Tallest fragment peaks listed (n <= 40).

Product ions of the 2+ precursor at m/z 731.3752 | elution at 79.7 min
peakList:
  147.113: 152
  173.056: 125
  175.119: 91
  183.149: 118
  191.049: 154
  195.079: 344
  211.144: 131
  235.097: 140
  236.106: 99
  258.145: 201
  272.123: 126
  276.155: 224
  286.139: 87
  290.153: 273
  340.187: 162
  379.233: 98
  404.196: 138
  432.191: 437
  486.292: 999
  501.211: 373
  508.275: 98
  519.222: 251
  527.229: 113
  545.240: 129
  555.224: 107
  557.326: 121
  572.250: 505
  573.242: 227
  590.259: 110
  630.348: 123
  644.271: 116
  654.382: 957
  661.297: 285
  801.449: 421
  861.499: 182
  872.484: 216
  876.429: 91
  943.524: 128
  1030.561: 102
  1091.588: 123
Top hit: CKVN(deam)SGAFPAPIEK, good
Modified residues: deamidation on N4 | Calculated monoisotopic mass: 1460.7334 Da | Neutral mass: 1460.736 Da
Labelled peaks:
- y4, 486.292
- y6, 654.382
- b6-H2O, 572.250
- y7, 801.449
- b7, 661.297
- y2, 276.155
- y8, 872.484
- y2-H2O, 258.145
- int PIE, 340.187
- y1, 147.113
- int PI, 211.144
- y5, 557.326
- int PI-CO, 183.149
- b7-NH3, 644.271
- b6, 590.259
- int PAPIE, 508.275
- int PAPI, 379.233

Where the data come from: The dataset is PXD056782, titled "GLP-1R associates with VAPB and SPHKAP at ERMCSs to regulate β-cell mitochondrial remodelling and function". Taxon: Rattus norvegicus. enzyme=trypsin. Spectra were acquired by HCD fragmentation; the instrument was Q Exactive.